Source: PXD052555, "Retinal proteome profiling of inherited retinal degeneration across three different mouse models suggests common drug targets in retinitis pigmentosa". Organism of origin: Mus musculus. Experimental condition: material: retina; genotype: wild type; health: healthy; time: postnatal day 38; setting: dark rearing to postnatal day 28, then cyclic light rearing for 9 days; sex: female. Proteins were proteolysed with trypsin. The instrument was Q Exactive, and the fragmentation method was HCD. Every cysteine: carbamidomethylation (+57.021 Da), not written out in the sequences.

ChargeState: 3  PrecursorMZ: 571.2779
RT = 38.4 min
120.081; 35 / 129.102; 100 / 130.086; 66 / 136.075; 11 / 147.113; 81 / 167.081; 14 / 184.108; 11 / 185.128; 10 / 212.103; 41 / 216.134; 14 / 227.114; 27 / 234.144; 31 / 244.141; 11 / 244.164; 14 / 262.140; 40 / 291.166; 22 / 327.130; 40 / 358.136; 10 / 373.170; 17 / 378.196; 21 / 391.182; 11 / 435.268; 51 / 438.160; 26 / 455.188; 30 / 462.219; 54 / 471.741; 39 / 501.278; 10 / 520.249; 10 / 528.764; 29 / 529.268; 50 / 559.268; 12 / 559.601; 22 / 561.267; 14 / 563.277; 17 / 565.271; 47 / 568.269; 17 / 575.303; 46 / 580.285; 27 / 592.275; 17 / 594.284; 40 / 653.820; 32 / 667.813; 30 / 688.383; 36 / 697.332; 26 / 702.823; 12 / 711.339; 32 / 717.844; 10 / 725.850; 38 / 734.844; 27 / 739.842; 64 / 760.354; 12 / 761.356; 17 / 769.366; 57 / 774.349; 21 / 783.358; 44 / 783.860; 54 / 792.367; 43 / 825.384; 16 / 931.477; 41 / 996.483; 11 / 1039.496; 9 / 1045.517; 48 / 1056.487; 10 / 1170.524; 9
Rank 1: SRGVEAARDNMFSGSK (confidence 0.99)
Modifications: none | Elemental formula: C69H114N24O25S | Error: +0.6 ppm | Matched intensity: 54% | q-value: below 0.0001 | Residues the ladder does not order: S1-R2, G3-E5, A6-D9
What each peak is: 120.081 = imm F; 129.102 = y1-H2O; 130.086 = y1-NH3; 147.113 = y1; 216.134 = y2-H2O; 227.114 = b2-NH3; 234.144 = y2; 244.141 = b2; 291.166 = y3; 378.196 = y4; 471.741 = b9++; 501.278 = a5; 520.249 = b10-NH3++; 528.764 = b10++; 529.268 = b5; 565.271 = prec-H2O+++; 592.275 = y11++; 594.284 = b11++; 667.813 = b12++; 697.332 = y13-H2O++; 702.823 = b13-NH3++; 711.339 = b13++; 725.850 = y14-H2O++; 734.844 = y14++; 739.842 = b14++; 774.349 = b15-H2O++; 783.358 = b15++; 783.860 = b15++ 13C; 1039.496 = b10-NH3; 1170.524 = b11-NH3